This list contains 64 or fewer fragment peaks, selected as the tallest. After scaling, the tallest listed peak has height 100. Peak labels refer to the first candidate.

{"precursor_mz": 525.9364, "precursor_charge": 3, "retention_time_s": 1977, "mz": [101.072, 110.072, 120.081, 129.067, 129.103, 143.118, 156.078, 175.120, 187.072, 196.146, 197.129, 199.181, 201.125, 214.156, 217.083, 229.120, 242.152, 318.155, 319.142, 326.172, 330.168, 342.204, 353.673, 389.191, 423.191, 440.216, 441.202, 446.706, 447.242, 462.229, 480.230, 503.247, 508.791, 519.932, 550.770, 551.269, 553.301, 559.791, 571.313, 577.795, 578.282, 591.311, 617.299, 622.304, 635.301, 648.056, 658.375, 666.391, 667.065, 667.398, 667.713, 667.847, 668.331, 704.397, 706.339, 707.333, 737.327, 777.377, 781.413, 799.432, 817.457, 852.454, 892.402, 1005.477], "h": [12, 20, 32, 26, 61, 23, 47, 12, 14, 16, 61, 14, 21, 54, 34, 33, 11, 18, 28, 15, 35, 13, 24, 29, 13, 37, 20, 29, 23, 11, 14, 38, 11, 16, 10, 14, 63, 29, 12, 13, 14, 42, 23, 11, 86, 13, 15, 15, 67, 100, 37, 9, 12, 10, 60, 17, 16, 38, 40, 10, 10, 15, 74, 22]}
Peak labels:
156.078 → y1
319.142 → y2
447.242 → y3
578.282 → y4
635.301 → y5
318.155 → y5++
706.339 → y6
353.673 → y6++
777.377 → y7
389.191 → y7++
892.402 → y8
446.706 → y8++
503.247 → y9++
559.791 → y10++
617.299 → y11++
242.152 → b2
571.313 → b5
799.432 → b7
326.172 → b3-NH3
440.216 → b4-H2O
441.202 → b4-NH3
553.301 → b5-H2O
666.391 → b6-H2O
781.413 → b7-H2O
852.454 → b8-H2O
101.072 → a1
214.156 → a2
519.932 → parent-H2O+++
129.067 → internal-AG
187.072 → internal-DA
201.125 → internal-DL-CO
217.083 → internal-TD
229.120 → internal-DL
330.168 → internal-ITD
342.204 → internal-DLL
480.230 → internal-GMKY
110.072 → imm(H)
Candidate peptides:
* QITDLLDAAGMKYH | 0.99
PTMs: none
Elemental formula: C69H110N18O22S
Theoretical neutral mass: 1574.7763 Da
Mass error: +7.0 ppm
Bonds covered: 12 of 13
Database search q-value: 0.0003
Observed mass: 1574.787 Da
Termini: one end was not made by the enzyme

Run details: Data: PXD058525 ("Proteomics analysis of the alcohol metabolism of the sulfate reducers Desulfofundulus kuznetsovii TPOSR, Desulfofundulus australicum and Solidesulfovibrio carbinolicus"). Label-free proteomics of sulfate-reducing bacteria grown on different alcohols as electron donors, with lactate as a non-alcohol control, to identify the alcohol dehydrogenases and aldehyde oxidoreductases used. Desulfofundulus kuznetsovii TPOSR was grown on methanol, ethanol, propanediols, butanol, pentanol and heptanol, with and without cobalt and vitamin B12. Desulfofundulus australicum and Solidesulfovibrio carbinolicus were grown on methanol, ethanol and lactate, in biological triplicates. The sample: material: cells; genotype: wild type; treatment: electron donor: methanol; dose: 20 mM; medium: sulfate basal medium with cobalt and vitamin B12; time: mid-exponential phase. Digestion enzyme: trypsin. Fragmentation was carried out by HCD, with Orbitrap Exploris 480 as the instrument.